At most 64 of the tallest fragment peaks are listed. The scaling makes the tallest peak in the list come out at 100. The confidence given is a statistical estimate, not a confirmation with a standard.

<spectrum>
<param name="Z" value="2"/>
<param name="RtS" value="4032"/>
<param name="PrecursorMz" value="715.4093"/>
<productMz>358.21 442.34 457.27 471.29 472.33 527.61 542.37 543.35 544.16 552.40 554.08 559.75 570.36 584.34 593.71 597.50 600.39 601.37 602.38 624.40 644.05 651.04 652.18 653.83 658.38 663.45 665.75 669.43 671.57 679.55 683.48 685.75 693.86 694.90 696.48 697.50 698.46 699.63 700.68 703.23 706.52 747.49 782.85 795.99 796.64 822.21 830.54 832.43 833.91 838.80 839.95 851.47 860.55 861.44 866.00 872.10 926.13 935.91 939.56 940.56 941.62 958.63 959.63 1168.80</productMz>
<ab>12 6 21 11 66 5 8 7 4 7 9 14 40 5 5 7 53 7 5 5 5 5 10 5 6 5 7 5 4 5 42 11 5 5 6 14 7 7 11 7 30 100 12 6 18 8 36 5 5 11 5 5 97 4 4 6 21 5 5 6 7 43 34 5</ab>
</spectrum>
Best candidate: IDELVIFQPLSR (confidence 99%)
Mods: none | Molecular formula: C66H108N16O19 | Monoisotopic mass: 1428.7977 Da | Bond coverage: 7 of 11 | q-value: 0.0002 | Taxon: Acidithiobacillus caldus | Observed mass: 1428.804 Da | Order taken from the database: I1-E3, P9-L10, S11-R12
Peak assignments:
b3 358.21
b4 471.29
y4 472.33
a5 542.37
b5-H2O 552.40
b5 570.36
y5 600.39
b6 683.48
p-H2O^2 706.52
y6 747.49
b7 830.54
y7 860.55
y7 isotope 861.44
b8-H2O 940.56
b8 958.63
y8 959.63
b10 1168.80

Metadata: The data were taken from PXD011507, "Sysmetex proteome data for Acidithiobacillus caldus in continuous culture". Source organism: Acidithiobacillus caldus. The sample: strain: DSM 8584; genome: GCF_000175575.2; setting: axenic continuous culture, 38 °C; medium: Mackintosh basal salt medium with 5 mM potassium tetrathionate, pH 2.0. Peptides were generated by digestion with trypsin. Fragmentation: CID; instrument: LTQ Orbitrap Elite. Fragment m/z values are accurate only to about 0.5.